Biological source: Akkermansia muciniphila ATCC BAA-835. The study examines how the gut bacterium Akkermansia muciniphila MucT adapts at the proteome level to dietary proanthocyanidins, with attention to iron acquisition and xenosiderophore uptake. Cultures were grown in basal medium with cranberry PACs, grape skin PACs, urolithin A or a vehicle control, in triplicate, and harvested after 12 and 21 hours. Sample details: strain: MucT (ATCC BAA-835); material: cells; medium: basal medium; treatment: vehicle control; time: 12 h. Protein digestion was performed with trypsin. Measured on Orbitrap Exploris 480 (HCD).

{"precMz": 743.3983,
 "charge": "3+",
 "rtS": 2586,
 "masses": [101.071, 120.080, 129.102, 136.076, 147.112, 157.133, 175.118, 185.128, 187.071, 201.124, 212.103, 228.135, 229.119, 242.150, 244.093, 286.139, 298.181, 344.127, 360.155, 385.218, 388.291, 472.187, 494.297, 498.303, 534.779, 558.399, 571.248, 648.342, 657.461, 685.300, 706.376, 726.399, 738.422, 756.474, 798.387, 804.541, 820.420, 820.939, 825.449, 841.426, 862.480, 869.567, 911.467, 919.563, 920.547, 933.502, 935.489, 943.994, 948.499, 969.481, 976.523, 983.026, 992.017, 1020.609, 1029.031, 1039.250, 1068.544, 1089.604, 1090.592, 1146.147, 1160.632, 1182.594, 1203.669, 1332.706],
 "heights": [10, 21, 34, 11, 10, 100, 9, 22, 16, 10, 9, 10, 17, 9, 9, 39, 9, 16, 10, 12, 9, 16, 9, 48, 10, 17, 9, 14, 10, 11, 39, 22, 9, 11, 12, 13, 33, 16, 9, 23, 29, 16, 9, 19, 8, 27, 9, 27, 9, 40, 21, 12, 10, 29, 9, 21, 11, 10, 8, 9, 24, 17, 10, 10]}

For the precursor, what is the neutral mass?
Neutral mass: 2227.173 Da; formula: (m/z − 1.00728) × 3.

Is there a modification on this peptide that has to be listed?
No modifications to list.

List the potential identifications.
RLDIPMDQVNLLNPDFLSK
Probability correct: 99%

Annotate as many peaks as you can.
- b4+, 498.303
- b8+, 969.481
- y6+, 706.376
- y1-H2O+, 129.102
- y7+, 820.420
- y8+, 933.502
- y10+, 1160.632
- b7+, 841.426
- b6+, 726.399
- F immonium, 120.080
- b10+, 1182.594
- PMDQ internal, 472.187
- PMD internal, 344.127
- b11++, 648.342
- b3+, 385.218
- b9+, 1068.544
- PMDQVN internal, 685.300
- PDF internal, 360.155
- y1+, 147.112
- Q immonium, 101.071
- b9++, 534.779
- y4+, 494.297
- b5++, 298.181
Further peaks fit a co-eluting peptide: AIGEVMPNLKGSLNGASFRVPTPTGSLTDFVAVLKK (5+, m/z 743.81): b2+ 185.128, b3+ 242.150, y3+ 388.291, y5+ 558.399, y6+ 657.461, y8+ 919.563, y9+ 1020.609